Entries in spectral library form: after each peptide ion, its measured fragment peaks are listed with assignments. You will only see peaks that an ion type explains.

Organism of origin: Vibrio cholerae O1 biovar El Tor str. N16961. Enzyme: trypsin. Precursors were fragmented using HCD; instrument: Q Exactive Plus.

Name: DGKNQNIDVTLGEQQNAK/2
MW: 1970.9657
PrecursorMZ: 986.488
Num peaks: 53
129.102 46 y1-H2O
147.112 6 y1
186.123 6 internal GK
218.149 12 y2
243.108 11 internal NQ
283.139 19 b3-H2O
301.149 11 b3
315.165 6 y3-NH3
332.190 20 y3
397.182 12 b4-H2O
398.165 10 b4-NH3
415.191 24 b4
443.226 8 y4-NH3
460.248 14 y4
470.236 5 internal NQNI
526.223 10 b5-NH3
543.249 26 b5
571.280 9 y5-NH3
588.307 29 y5
640.266 15 b6-NH3
657.292 16 b6
717.347 10 y6
742.376 7 a7
753.350 20 b7-NH3
757.344 8 y7-NH3
770.377 37 b7
774.370 84 y7
868.378 11 b8-NH3
870.435 6 y8-NH3
885.402 24 b8
887.453 43 y8
900.459 6 y16^2+
928.974 15 y17^2+
967.443 13 b9-NH3
970.484 6 y9-H2O
971.476 7 y9-NH3
977.475 11 prec-H2O^2+
977.974 31 prec-NH3^2+
984.470 23 b9
988.501 91 y9
1068.493 6 b10-NH3
1085.523 10 b10
1087.570 42 y10
1180.594 6 b11-H2O
1185.571 8 y11-NH3
1198.601 12 b11
1202.596 100 y11
1315.683 34 y12
1384.666 8 b13
1429.723 35 y13
1540.764 11 y14-NH3
1557.774 11 y14
1671.836 17 y15
Match probability: 99%